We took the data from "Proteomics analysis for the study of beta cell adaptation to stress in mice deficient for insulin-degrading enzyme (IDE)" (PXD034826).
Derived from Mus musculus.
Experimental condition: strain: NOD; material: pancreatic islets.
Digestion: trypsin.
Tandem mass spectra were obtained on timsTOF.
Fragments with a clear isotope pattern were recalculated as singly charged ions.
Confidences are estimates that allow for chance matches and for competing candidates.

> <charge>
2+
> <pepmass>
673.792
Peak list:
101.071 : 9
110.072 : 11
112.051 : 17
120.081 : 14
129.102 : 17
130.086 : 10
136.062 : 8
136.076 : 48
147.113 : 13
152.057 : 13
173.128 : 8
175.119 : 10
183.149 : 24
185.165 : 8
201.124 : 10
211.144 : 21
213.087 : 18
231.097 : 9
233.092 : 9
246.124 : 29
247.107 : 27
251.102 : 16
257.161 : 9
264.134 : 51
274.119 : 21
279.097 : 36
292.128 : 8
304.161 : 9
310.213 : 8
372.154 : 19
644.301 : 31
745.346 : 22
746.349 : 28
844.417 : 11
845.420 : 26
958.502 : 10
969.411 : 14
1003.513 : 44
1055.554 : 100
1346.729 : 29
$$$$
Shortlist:
1. YDVTDEDSFQK	more likely than not
Fragment ions: 101.071 [imm(Q)]; 120.081 [imm(F)]; 129.102 [y1-H2O]; 130.086 [y1-NH3]; 136.076 [imm(Y)]; 147.113 [y1]; 251.102 [a2]; 257.161 [y2-H2O]; 279.097 [b2]; 969.411 [y8]